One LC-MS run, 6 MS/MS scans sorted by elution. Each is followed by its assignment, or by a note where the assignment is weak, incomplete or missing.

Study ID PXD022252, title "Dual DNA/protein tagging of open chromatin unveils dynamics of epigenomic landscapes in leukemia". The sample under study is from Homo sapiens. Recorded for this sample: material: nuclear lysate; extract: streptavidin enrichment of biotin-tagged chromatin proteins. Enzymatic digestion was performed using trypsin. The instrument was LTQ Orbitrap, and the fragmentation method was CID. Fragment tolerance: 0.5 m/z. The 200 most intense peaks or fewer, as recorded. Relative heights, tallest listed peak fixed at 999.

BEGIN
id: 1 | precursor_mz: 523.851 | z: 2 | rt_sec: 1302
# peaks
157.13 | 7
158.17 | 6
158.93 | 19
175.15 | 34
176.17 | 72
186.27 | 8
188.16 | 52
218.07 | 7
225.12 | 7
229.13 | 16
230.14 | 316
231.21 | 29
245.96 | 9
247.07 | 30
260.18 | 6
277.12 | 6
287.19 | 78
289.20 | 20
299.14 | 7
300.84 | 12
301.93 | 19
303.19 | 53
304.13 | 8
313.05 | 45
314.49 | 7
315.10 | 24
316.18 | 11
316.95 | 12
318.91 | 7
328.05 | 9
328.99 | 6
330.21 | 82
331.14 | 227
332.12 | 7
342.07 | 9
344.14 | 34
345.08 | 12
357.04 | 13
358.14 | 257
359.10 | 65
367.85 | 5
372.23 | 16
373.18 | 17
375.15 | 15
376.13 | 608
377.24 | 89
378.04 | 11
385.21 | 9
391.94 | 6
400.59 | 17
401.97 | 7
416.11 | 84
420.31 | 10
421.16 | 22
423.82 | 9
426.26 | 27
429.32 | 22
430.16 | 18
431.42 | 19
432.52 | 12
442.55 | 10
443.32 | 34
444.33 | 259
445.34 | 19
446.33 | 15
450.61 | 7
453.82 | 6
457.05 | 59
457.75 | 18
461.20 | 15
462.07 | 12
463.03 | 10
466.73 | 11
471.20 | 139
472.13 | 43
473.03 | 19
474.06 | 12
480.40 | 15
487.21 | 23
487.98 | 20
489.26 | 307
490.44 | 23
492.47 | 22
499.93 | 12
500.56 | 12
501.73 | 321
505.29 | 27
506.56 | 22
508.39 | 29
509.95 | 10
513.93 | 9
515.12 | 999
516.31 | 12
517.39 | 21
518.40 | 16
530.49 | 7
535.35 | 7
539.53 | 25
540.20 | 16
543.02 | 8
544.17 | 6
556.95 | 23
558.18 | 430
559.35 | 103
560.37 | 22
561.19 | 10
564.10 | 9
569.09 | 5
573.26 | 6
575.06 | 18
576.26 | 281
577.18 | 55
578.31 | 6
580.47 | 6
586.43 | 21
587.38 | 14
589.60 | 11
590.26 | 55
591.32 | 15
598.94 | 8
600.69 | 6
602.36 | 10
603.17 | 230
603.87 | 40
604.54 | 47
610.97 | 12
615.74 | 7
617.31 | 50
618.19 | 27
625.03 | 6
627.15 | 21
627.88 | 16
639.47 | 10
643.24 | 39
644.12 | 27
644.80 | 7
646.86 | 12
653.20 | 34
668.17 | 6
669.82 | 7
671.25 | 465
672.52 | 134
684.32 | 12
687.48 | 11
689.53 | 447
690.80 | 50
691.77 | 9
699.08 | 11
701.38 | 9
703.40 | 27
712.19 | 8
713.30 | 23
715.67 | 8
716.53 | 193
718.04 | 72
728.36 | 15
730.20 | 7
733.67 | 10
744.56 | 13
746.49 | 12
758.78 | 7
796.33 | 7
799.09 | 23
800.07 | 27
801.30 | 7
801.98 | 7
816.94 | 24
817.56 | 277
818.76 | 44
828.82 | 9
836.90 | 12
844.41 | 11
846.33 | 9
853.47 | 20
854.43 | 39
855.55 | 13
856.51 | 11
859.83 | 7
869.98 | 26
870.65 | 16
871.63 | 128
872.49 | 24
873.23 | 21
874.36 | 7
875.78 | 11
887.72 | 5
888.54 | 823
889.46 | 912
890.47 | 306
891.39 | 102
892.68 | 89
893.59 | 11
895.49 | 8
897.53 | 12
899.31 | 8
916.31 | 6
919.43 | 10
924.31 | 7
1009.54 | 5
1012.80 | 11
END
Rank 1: no reliable match

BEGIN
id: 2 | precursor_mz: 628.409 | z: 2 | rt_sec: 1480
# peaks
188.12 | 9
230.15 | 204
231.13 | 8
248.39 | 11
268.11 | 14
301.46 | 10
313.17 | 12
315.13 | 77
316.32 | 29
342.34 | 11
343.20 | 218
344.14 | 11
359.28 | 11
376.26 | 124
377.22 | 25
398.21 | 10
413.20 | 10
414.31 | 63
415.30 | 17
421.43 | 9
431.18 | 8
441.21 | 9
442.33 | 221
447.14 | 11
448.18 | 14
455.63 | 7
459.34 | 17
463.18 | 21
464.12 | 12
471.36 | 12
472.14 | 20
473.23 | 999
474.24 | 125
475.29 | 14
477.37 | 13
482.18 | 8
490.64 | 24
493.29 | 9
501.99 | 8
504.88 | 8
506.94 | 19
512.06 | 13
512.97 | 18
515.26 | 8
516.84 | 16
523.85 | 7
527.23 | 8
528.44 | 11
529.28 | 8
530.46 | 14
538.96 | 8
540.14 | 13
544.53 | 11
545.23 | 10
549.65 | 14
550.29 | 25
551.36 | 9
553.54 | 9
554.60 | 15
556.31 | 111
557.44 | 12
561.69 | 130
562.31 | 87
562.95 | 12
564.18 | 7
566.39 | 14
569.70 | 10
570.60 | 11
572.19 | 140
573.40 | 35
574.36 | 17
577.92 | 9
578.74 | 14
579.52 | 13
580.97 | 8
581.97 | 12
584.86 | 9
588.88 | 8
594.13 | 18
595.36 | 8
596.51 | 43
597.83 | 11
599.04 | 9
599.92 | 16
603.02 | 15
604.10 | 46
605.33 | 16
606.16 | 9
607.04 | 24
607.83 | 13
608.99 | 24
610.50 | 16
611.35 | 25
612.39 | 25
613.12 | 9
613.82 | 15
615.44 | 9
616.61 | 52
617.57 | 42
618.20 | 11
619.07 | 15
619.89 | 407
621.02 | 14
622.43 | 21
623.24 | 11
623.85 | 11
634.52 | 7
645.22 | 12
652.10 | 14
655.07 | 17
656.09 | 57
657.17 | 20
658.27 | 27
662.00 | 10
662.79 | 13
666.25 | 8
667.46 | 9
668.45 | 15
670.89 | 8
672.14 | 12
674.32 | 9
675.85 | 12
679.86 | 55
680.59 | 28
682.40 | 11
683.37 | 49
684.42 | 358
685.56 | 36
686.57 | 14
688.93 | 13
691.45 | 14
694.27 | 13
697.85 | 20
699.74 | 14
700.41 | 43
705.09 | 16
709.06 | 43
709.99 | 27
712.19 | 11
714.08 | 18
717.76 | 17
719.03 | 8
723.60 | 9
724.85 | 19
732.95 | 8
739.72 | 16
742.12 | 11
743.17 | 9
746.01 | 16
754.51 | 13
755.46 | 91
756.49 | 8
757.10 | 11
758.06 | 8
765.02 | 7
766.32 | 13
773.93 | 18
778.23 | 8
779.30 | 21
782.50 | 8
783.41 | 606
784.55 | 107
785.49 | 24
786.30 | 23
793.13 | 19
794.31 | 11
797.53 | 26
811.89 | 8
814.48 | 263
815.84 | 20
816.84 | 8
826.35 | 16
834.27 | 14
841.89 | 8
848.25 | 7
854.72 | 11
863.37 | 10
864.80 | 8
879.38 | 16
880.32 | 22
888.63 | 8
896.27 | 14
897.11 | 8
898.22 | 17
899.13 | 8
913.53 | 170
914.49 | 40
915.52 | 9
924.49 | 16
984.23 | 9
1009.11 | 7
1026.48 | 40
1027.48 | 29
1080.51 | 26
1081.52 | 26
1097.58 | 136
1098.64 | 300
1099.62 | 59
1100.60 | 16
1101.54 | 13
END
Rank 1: [TMT6plex]-QNVLVPK[TMT6plex]
Match confidence: 0.55
Not ruled out: [TMT6plex]-GQVGLVPK[TMT6plex] (0.15)
The evidence is split between these peptides.
Peak annotations, taking the likeliest candidate:
y(4)²⁺ 343.20
y(1) 376.26
y(1) iso1 377.22
b(2) 472.14
y(2) 473.23
y(2) iso1 474.24
y(3) 572.19
b(4) 684.42
a(5) 755.46
b(5) 783.41
y(5) 784.55
y(5) iso1 785.49

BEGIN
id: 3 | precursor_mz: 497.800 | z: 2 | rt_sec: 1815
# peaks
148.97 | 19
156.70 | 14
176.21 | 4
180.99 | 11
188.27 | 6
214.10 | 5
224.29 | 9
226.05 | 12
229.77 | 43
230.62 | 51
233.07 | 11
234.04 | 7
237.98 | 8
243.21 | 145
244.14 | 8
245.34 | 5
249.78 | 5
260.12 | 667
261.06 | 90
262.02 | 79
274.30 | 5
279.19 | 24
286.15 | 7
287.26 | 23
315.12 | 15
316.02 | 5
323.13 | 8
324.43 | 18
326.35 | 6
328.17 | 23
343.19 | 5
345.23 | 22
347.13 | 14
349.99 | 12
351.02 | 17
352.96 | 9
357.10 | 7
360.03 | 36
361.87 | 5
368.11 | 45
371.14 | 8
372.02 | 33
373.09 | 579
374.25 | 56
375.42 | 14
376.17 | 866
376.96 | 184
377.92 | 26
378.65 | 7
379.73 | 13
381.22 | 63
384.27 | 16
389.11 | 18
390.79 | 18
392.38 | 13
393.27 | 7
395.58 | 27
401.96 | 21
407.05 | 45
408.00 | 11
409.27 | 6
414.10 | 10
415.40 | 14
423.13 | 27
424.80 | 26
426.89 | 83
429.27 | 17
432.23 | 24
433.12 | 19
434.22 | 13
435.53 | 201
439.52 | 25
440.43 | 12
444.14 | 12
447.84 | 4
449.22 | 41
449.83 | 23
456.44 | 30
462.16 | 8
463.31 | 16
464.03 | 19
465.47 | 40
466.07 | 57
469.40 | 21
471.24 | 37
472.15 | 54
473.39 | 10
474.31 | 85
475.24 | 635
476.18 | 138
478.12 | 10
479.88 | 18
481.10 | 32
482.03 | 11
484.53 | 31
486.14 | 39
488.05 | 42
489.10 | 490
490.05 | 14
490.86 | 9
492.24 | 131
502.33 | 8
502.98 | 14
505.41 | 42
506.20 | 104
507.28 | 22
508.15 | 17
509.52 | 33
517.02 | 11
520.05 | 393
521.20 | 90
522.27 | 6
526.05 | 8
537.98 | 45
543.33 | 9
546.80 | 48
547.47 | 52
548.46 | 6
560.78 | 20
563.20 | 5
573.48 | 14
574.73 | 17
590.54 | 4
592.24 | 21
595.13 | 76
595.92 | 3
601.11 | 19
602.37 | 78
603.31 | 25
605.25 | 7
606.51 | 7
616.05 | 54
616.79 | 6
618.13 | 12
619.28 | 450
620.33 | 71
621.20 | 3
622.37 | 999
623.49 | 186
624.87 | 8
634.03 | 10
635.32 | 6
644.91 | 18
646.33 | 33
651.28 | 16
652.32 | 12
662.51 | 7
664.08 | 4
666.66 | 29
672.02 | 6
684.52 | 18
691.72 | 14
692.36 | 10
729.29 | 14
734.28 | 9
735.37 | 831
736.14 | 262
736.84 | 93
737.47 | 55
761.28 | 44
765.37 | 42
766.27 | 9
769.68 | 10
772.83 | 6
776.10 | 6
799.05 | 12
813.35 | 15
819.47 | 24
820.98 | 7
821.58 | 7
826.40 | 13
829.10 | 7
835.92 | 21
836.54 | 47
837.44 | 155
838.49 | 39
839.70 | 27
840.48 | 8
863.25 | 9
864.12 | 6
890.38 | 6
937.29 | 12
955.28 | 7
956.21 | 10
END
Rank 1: no reliable match

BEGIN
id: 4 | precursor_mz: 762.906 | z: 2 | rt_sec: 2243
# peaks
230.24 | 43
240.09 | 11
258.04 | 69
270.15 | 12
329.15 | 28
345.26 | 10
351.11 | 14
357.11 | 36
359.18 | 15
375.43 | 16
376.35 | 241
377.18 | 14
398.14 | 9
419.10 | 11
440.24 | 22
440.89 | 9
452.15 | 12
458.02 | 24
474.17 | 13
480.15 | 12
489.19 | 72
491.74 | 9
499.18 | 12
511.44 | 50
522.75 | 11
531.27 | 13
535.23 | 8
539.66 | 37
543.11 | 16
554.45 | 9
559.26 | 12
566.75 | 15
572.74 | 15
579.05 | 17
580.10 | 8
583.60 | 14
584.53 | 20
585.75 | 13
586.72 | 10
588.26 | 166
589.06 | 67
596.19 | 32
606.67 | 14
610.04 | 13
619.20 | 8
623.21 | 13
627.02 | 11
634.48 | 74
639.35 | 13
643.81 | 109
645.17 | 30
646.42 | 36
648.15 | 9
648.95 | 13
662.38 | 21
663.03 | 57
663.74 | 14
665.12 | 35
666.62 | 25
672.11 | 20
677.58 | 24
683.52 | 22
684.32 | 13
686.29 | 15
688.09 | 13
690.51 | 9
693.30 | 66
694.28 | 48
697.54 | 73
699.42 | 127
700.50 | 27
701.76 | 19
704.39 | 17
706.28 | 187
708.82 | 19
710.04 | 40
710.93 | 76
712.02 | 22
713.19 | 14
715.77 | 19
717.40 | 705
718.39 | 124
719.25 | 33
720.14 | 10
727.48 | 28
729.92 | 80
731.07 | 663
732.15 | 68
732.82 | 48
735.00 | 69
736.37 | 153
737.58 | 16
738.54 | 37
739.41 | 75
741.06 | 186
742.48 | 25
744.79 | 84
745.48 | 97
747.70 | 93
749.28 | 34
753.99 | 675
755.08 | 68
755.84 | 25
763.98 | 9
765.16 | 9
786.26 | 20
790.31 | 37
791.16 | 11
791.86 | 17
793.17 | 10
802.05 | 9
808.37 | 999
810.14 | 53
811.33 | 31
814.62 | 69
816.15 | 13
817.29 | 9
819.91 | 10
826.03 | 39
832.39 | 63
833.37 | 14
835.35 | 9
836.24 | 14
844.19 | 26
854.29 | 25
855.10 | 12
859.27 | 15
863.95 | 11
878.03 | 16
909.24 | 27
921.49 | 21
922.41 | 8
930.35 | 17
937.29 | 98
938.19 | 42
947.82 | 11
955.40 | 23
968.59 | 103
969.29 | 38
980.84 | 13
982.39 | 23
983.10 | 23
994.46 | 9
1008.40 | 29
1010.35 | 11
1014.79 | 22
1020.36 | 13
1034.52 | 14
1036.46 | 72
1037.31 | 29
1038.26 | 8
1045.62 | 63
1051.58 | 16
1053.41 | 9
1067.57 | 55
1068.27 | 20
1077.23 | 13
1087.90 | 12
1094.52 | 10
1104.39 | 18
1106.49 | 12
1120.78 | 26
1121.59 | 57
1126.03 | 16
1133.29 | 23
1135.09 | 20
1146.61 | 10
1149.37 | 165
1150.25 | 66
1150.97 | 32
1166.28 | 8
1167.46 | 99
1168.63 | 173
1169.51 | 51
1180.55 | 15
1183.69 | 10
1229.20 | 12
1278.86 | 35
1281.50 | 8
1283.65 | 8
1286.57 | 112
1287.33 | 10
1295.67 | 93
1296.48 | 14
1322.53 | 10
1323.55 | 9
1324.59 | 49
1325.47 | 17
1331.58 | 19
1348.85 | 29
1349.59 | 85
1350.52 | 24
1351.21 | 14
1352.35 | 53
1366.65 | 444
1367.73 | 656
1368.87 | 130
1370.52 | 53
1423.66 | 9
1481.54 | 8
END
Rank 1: no confident match

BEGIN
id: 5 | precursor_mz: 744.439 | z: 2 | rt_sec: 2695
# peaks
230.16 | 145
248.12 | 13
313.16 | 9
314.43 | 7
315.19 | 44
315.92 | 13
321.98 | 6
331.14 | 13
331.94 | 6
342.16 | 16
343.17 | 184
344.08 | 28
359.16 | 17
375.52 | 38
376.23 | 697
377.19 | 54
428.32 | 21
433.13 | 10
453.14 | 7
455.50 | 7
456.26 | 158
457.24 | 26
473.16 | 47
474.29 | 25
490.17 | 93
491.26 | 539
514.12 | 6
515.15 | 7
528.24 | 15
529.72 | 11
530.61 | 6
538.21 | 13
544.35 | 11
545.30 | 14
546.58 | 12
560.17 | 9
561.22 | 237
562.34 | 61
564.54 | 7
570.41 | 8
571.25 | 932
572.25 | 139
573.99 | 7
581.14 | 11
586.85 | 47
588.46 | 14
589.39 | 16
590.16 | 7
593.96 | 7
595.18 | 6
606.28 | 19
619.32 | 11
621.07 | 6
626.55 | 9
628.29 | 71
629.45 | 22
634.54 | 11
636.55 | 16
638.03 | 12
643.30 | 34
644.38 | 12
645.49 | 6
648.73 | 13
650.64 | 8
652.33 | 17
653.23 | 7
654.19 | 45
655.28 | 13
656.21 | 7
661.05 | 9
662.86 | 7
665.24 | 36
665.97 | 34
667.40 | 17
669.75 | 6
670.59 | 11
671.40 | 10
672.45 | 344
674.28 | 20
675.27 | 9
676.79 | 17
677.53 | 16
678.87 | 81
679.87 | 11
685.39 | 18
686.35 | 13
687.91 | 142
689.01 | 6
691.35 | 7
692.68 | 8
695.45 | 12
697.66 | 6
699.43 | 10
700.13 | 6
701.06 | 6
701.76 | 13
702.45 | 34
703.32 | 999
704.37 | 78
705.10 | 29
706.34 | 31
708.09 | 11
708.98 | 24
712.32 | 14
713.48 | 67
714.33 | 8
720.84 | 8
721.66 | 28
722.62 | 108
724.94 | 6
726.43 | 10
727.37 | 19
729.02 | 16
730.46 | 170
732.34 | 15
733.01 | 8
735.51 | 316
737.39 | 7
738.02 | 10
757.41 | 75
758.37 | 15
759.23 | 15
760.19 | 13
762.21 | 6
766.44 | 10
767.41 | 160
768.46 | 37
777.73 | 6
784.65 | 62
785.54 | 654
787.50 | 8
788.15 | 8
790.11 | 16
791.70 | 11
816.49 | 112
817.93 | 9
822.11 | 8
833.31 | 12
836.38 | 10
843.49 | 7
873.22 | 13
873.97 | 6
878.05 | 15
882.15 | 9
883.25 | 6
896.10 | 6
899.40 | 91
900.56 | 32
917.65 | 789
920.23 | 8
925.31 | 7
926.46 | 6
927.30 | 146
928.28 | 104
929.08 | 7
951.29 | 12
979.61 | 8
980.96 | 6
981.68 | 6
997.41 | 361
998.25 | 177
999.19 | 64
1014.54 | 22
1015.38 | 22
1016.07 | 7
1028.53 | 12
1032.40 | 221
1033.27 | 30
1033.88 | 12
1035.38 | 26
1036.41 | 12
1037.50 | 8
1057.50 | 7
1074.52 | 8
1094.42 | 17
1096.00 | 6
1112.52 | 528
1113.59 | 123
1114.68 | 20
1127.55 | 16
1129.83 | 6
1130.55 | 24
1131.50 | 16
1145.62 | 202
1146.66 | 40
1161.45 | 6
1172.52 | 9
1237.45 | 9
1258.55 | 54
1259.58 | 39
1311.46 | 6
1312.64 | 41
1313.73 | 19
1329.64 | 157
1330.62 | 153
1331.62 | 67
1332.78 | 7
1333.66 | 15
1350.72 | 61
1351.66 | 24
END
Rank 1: [TMT6plex]-LIDTIPDDK[TMT6plex]
Match confidence: 0.99
Modified residues: a TMT 6/10/11-plex tag on the N-terminus and a TMT 6/10/11-plex tag on K9
Theoretical neutral mass: 1486.8649 Da
Bond coverage: 7 of 8
Source protein: RecQ-like DNA helicase BLM (BLM, P54132)
Peak annotations:
a(1) 315.19
b(1) 343.17
y(1) 376.23
y(1) iso1 377.19
a(2) 428.32
b(2) 456.26
b(2) iso1 457.24
y(2)-H2O 473.16
y(2) 491.26
b(3) 571.25
b(3) iso1 572.25
b(4) 672.45
y(4) 703.32
y(4) iso1 704.37
parent-H2O²⁺ 735.51
a(5) 757.41
b(5)-H2O 767.41
b(5)-H2O iso1 768.46
b(5) 785.54
y(5) 816.49
y(6)-H2O 899.40
y(6) 917.65
b(7) 997.41
b(7) iso1 998.25
y(7)-H2O 1014.54
y(7)-NH3 1015.38
y(7) 1032.40
y(7) iso1 1033.27
b(8) 1112.52
b(8) iso1 1113.59
y(8) 1145.62
y(8) iso1 1146.66

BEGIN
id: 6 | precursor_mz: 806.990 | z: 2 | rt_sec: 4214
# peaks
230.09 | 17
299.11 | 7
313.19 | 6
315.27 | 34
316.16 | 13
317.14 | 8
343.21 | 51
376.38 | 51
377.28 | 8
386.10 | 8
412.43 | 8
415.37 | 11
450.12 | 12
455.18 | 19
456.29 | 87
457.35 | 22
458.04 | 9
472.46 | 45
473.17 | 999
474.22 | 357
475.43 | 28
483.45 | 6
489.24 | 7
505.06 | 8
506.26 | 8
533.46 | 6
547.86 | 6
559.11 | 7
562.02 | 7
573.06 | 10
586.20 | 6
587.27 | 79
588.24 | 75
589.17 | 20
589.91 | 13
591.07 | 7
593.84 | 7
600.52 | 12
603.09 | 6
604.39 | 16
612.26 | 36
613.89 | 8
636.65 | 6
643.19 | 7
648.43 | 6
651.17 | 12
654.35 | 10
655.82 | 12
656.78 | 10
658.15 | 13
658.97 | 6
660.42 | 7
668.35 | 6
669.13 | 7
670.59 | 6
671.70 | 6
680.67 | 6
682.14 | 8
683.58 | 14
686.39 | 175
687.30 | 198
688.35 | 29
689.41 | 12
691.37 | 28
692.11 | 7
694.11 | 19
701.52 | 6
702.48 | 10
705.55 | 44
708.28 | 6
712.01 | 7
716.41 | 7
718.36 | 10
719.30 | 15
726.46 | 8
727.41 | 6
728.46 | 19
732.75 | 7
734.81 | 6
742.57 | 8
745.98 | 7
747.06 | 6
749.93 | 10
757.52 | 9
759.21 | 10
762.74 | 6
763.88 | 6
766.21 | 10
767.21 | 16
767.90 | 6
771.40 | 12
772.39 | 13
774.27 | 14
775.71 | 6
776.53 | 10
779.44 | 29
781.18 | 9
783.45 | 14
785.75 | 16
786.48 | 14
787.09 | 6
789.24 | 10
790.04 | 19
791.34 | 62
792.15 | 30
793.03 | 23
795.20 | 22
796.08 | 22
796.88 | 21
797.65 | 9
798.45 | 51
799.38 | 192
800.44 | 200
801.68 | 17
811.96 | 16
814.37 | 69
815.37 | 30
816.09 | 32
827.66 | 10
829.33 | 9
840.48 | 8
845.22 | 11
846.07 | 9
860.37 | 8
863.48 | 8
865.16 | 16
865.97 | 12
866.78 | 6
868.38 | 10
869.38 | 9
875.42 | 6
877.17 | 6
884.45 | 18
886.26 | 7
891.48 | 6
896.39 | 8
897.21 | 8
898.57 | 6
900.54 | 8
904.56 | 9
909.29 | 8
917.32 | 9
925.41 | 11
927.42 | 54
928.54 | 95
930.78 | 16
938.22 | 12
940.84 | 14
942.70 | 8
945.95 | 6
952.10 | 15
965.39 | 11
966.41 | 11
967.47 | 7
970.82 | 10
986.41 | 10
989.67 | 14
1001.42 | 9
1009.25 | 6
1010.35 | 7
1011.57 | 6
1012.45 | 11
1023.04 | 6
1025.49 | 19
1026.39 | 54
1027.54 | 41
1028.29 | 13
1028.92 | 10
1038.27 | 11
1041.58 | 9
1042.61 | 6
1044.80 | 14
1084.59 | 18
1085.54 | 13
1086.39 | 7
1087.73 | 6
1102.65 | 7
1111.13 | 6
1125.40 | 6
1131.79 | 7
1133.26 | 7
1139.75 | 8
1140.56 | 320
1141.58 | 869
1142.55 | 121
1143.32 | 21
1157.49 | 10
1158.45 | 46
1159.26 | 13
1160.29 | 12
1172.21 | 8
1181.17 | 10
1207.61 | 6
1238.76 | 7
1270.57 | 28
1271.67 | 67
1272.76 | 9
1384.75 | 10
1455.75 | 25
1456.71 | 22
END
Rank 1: [TMT6plex]-IIMVLPEDPK[TMT6plex]
Match confidence: 0.99
Modified residues: a TMT 6/10/11-plex tag on the N-terminus and a TMT 6/10/11-plex tag on K10
Theoretical neutral mass: 1611.9675 Da
Bond coverage: 8 of 9
Source protein: N-acetyltransferase ESCO1 (ESCO1, Q5FWF5)
Peak annotations:
a(1) 315.27
b(1) 343.21
y(1) 376.38
y(1) iso1 377.28
b(2) 456.29
b(2) iso1 457.35
y(2) 473.17
y(2) iso1 474.22
b(3) 587.27
y(3) 588.24
y(3) iso1 589.17
b(4) 686.39
b(5) 799.38
y(5) 814.37
y(5) iso1 815.37
y(6) 927.42
y(7) 1026.39
y(7) iso1 1027.54
b(8) 1140.56
y(9) 1270.57